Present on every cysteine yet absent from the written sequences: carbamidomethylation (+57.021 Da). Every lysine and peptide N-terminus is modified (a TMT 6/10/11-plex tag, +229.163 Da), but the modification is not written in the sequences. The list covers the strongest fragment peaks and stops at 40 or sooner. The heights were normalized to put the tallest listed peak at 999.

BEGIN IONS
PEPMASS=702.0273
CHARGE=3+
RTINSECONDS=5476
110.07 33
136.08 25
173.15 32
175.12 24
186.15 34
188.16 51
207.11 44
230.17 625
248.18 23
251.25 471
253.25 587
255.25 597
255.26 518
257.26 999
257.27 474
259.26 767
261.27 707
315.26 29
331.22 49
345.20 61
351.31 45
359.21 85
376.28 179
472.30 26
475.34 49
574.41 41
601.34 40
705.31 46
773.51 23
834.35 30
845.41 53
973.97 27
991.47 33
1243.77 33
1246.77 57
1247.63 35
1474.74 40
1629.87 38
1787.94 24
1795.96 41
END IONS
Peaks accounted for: {"376.28": "y1 +K", "345.20": "b1 +D", "705.31": "b4 +MND", "834.35": "b5 +E", "136.08": "immonium Y", "230.17": "cleaved tag"}
Best candidate: DMNDEMENYKK
Estimated confidence: 0.90
Next best: n/a
Molecular formula: C81[13C]12H149N18[15N]3O29S2
Precursor mass error: +0.7 ppm
Share of listed intensity explained: 14%
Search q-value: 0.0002
Protein's organism: Mytilus galloprovincialis
Measured neutral mass: 2103.060 Da
Stretches of unproven order: M2-D4, M6-K10
Probable co-eluting peptide: ELEEDEKAQVVK (3+), giving b2 472.30, y2 475.34, y3 574.41, b3 601.34, y5 773.51, b5 845.41, b10 1629.87

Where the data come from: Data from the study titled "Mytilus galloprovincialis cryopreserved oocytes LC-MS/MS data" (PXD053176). Species of origin: Mytilus galloprovincialis. Sample conditions: material: oocytes; multiplexed conditions: seawater control, DMSO 1.5 M, ethylene glycol 1.5 M, each cryoprotectant with flash freezing or monitored slow freezing; fraction: 3. enzyme=trypsin. The instrument used was LTQ Orbitrap Elite.